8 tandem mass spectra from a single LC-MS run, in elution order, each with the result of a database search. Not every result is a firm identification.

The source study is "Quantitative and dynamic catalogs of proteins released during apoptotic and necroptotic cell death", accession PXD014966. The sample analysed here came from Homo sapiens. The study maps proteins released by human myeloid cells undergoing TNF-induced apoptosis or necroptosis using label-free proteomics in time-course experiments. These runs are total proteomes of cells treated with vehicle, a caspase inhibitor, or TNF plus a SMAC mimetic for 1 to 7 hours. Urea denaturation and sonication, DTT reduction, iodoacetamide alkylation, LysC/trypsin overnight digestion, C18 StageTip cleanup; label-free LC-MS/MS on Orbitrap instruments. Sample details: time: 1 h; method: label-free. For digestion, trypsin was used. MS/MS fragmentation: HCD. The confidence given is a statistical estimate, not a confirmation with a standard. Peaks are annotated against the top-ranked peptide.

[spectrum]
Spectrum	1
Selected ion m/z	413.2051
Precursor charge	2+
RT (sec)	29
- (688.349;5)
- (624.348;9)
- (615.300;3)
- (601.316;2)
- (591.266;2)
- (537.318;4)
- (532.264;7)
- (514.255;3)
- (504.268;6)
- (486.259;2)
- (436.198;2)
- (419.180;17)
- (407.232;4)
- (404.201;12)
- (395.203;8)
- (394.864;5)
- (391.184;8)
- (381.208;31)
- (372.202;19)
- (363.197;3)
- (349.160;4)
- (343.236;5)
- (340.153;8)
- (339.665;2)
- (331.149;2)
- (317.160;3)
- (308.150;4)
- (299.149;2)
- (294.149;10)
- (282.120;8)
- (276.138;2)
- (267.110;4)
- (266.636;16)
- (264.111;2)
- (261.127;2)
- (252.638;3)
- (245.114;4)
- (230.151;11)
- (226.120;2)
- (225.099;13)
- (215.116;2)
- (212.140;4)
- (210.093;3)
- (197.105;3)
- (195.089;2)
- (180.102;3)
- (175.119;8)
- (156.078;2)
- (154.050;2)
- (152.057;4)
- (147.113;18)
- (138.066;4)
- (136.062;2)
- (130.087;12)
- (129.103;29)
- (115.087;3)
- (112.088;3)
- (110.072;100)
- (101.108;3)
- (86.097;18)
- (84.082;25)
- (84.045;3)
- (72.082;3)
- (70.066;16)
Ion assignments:
- 147.113: y_1 +K
- 294.149: y_2 +M(+15.99)
- 407.232: y_3 +L
- 601.316: y_5 +GH
- 688.349: y_6 +S
- 225.099: b_2 +HS
- 282.120: b_3 +G
- 419.180: b_4 +H
- 210.093: b_4^2
- 532.264: b_5 +L
- 266.636: b_5^2
- 340.153: b_6^2 +M(+15.99)
- 129.103: y_1-H2O
- 130.087: y_1-NH3
- 230.151: y_2-CH4SO
- 276.138: y_2-H2O
- 343.236: y_3-CH4SO
- 537.318: y_5-CH4SO
- 624.348: y_6-CH4SO
- 264.111: b_3-H2O
- 514.255: b_5-H2O
- 615.300: b_6-CH4SO
- 331.149: b_6-H2O^2
- 197.105: a_2
- 391.184: a_4
- 504.268: a_5
- 381.208: p-CH4SO^2
- 404.201: p-H2O^2
- 195.089: internal GH
- 261.127: internal LM(+15.99)
- 395.203: internal SGHL
- 84.082: imm(K-NH3)
- 86.097: imm(L/I)
- 101.108: imm(K)
- 110.072: imm(H)
Peptide: HSGHLM(+15.99)K
Conf.: confident, 99%
Chemical formula: C34H56N12O10S
Backbone bonds with an ion: 6 of 6
Order taken from the database: none

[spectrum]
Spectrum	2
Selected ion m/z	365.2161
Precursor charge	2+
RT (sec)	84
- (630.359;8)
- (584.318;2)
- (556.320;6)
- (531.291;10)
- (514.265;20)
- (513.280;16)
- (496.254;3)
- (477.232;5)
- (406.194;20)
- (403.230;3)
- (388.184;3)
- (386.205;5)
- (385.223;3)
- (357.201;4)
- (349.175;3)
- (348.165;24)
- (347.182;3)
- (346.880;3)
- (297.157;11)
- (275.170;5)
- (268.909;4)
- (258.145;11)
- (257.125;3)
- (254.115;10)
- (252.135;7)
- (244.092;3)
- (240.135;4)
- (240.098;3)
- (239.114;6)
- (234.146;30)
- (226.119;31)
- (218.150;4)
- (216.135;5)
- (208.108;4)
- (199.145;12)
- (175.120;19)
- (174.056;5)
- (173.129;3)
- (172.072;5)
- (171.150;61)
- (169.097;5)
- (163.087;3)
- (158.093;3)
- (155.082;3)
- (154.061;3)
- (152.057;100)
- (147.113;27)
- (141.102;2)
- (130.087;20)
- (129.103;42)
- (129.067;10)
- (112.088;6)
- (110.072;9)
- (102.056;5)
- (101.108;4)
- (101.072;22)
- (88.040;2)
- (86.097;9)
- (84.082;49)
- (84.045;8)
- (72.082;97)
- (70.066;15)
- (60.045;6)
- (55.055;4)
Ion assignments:
- 147.113: y_1 +K
- 129.103: y_1-H2O
- 130.087: y_1-NH3
- 240.135: b_2-NH3
- 101.108: a_1
- 60.045: imm(S)
- 70.066: imm(P)
- 84.045: imm(Q-NH3)
- 84.082: imm(K-NH3)
- 101.072: imm(Q)
Peptide: KQAASPK
Conf.: doubtful, 30%
Next best: KQAAPSK (doubtful, 5%); none of these (leaning, 65%)

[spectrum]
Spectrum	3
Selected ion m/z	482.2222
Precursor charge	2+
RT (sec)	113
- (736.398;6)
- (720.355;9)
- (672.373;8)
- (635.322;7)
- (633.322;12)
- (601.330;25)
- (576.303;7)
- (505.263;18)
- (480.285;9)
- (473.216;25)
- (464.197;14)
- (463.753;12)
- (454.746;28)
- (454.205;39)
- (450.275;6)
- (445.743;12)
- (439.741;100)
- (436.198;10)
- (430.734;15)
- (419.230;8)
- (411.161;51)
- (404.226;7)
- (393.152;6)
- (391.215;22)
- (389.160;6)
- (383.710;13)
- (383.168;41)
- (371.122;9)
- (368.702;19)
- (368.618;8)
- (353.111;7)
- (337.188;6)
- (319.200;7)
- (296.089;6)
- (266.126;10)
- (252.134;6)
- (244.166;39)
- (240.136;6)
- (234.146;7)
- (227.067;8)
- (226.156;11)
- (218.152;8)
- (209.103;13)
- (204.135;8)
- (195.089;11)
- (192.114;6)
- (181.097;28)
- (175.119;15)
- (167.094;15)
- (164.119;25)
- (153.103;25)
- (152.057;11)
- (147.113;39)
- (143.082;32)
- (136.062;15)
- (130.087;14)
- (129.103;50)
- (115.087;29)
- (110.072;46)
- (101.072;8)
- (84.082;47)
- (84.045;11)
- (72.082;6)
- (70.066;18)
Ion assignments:
- 147.113: y_1 +K
- 218.152: y_2 +A
- 319.200: y_3 +T
- 505.263: y_5 +GE
- 576.303: y_6 +A
- 633.322: y_7 +G
- 720.355: y_8 +S
- 129.103: y_1-H2O
- 130.087: y_1-NH3
- 227.067: b_2-NH3
- 371.122: b_4-NH3
- 101.072: a_1
- 473.216: p-H2O^2
- 84.045: imm(E-H2O)
- 84.082: imm(K-NH3)
Peptide: QDSGAGETAK
Conf.: fairly confident, 90%
Chemical formula: C37H62N12O18
Backbone bonds with an ion: 7 of 9
Order taken from the database: Q1-D2, G6-E7

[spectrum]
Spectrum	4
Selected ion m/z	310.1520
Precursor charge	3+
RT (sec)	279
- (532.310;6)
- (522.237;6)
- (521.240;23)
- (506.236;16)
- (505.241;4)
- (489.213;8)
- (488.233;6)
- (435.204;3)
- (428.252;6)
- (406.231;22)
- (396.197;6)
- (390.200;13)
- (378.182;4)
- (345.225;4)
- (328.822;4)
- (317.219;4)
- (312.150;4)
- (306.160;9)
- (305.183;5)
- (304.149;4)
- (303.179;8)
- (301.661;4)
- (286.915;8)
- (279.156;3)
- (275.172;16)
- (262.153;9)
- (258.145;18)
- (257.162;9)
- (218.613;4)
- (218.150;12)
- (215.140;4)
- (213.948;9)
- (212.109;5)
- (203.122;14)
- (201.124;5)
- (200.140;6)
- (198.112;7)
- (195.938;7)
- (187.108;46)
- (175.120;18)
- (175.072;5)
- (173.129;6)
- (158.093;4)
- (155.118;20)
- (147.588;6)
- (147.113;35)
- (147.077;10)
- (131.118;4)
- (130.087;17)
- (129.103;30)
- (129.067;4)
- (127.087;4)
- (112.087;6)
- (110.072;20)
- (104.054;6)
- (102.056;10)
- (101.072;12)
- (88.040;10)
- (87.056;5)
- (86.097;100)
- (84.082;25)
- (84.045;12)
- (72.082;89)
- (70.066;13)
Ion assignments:
- 175.120: y_1 +R
- 306.160: y_2 +M
- 435.204: y_3 +E
- 506.236: y_4 +A
- 396.197: y_6^2 +RE
- 147.588: b_2^2 +HR
- 212.109: b_3^2 +E
- 312.150: b_5^2 +AE
- 158.093: y_1-NH3
- 488.233: y_4-H2O
- 489.213: y_4-NH3
- 304.149: p-H2O^3
- 84.045: imm(E-H2O)
- 102.056: imm(E)
- 104.054: imm(M)
- 110.072: imm(H)
- 112.087: imm(R-NH3)
Peptide: HREAEMR
Conf.: fairly confident, 90%
Chemical formula: C36H61N15O12S
Backbone bonds with an ion: 6 of 6
Order taken from the database: none

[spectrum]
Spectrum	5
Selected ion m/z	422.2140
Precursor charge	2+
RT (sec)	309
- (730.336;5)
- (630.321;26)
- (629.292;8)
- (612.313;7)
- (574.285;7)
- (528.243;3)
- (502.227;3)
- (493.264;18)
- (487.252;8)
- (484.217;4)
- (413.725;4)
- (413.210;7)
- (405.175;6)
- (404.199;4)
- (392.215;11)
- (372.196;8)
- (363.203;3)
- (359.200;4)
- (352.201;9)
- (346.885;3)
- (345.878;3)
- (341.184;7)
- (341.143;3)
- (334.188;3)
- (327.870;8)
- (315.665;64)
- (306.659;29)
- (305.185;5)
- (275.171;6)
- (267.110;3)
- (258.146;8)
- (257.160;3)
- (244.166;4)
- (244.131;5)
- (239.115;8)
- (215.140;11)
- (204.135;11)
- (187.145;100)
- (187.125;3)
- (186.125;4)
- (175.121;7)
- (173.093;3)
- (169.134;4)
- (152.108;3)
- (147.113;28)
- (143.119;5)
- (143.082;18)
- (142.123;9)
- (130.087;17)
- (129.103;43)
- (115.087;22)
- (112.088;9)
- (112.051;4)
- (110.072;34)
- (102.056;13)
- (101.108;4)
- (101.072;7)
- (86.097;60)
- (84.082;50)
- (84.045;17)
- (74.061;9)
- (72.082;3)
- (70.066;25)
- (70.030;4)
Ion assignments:
- 147.113: y_1 +K
- 528.243: y_4 +DHE
- 629.292: y_5 +T
- 730.336: y_6 +T
- 215.140: b_2 +LT
- 129.103: y_1-H2O
- 130.087: y_1-NH3
- 258.146: y_2-H2O
- 187.145: a_2
- 74.061: imm(T)
- 84.045: imm(E-H2O)
- 84.082: imm(K-NH3)
- 86.097: imm(L/I)
- 101.108: imm(K)
- 102.056: imm(E)
- 110.072: imm(H)
Peptide: LTTDHEK
Conf.: confident, 98%
Chemical formula: C35H58N10O14
Backbone bonds with an ion: 4 of 6
Order taken from the database: D4-E6
Probable second peptide in the scan: TIHTSTGK (2+, m/z 422.73): y_2 204.135, y_3 305.185, b_3 352.201, y_4 392.215, y_5 493.264, y_6 630.321

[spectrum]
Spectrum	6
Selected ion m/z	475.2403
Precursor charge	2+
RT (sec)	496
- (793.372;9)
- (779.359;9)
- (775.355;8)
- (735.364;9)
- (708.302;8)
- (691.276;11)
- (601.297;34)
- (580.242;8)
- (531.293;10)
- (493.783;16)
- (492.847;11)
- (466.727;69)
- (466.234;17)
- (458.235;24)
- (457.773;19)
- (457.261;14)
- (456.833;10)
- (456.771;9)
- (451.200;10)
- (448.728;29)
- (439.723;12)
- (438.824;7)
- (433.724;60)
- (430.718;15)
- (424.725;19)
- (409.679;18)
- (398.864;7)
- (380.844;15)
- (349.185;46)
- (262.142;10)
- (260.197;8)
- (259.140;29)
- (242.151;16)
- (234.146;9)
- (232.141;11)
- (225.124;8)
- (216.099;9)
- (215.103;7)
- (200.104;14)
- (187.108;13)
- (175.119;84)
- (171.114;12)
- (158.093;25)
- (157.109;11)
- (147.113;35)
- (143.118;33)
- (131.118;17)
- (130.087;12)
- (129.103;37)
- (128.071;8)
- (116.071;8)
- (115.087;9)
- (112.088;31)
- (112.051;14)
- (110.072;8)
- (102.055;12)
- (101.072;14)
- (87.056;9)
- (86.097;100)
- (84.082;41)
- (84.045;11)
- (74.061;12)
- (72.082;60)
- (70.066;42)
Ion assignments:
- 175.119: y_1 +R
- 349.185: y_3 +SS
- 793.372: y_7
- 601.297: b_5
- 775.355: b_7 +SS
- 157.109: y_1-H2O
- 158.093: y_1-NH3
- 466.234: p-H2O^2
- 466.727: p-NH3^2
- 84.045: imm(E-H2O)
- 86.097: imm(L/I)
- 102.055: imm(E)
- 112.088: imm(R-NH3)
Peptide: RLSEDSSR
Conf.: fairly confident, 90%
Chemical formula: C36H64N14O16
Backbone bonds with an ion: 3 of 7
Order taken from the database: L2-D5

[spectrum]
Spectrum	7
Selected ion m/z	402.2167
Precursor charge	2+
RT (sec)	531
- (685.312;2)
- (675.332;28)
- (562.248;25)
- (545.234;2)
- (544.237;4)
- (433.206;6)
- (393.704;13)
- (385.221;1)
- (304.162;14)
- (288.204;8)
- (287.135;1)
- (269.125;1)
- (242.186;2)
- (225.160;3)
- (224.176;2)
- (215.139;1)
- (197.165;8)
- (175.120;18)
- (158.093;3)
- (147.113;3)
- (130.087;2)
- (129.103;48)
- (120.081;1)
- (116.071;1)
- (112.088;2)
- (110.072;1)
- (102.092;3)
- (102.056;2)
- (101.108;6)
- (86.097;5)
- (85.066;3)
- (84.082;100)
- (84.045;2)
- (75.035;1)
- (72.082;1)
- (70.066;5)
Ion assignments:
- 147.113: y_1 +K
- 287.135: b_3 +SAQ
- 544.237: b_5 +QE
- 129.103: y_1-H2O
- 130.087: y_1-NH3
- 242.186: y_2-H2O
- 269.125: b_3-H2O
- 393.704: p-NH3^2
- 84.045: imm(E-H2O)
- 84.082: imm(K-NH3)
- 86.097: imm(L/I)
- 101.108: imm(K)
- 102.056: imm(E)
Peptide: SAQQELK
Conf.: fairly confident, 85%
Next best: none of these (doubtful, 15%)
Chemical formula: C33H58N10O13
Backbone bonds with an ion: 3 of 6
Order taken from the database: S1-Q3, Q4-E5

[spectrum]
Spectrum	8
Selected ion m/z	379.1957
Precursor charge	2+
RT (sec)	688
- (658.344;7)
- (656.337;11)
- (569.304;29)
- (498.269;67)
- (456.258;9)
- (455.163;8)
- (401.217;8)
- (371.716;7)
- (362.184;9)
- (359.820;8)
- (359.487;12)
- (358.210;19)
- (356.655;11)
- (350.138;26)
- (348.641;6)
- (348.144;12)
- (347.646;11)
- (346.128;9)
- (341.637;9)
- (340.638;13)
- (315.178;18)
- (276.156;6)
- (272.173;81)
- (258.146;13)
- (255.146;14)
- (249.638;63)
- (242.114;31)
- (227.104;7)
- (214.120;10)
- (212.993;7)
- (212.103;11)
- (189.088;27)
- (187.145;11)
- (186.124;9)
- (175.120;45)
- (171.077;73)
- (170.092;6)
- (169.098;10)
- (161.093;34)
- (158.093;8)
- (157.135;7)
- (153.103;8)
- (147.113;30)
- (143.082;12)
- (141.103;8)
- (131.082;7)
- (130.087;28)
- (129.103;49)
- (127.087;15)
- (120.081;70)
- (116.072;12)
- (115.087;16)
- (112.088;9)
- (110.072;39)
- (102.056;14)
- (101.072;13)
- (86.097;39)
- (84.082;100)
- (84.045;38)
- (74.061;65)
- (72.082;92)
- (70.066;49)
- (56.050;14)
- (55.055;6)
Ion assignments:
- 175.120: y_1 +R
- 272.173: y_2 +P
- 401.217: y_3 +E
- 498.269: y_4 +P
- 249.638: y_4^2
- 569.304: y_5 +A
- 656.337: y_6 +S
- 189.088: b_2 +TS
- 158.093: y_1-NH3
- 255.146: y_2-NH3
- 171.077: b_2-H2O
- 242.114: b_3-H2O
- 74.061: a_1
- 161.093: a_2
- 141.103: internal AP-CO
- 169.098: internal AP
- 227.104: internal PE
- 70.066: imm(P)
- 84.045: imm(E-H2O)
- 102.056: imm(E)
- 112.088: imm(R-NH3)
Peptide: TSAPEPR
Conf.: confident, 99%
Chemical formula: C31H52N10O12
Backbone bonds with an ion: 6 of 6
Order taken from the database: none